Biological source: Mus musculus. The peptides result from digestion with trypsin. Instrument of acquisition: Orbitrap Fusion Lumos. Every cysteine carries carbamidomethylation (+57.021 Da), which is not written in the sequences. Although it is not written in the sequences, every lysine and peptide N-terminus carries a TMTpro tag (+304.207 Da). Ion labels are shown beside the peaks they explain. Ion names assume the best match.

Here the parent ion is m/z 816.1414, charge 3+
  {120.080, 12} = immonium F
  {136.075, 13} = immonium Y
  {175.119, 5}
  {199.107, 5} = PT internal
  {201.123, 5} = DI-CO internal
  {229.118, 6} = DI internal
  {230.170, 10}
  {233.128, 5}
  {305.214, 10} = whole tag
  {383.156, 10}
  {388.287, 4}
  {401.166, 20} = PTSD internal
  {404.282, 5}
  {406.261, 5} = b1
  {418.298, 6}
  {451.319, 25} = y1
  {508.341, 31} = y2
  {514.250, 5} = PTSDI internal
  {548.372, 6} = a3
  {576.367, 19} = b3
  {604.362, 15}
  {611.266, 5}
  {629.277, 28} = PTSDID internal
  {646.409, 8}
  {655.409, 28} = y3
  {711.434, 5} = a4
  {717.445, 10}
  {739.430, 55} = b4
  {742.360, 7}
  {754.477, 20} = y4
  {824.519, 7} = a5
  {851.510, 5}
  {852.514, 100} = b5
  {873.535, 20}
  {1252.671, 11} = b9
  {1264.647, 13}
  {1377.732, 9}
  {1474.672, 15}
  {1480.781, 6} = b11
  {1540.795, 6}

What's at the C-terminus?
K (lysine).

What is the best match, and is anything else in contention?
{"TGLYLPTSDIDLVVFGK": "99%"}

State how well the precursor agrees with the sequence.
With a calculated m/z of 816.1411, the error comes to +0.3 ppm.

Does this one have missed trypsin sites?
No missed cleavages.

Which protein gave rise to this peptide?
Terminal nucleotidyltransferase 4B (Tent4b, Q68ED3), residues 183 to 199; the same sequence is also encoded elsewhere (other genes: 1).

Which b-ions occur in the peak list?
b1, b3, b4, b5, b9 and b11.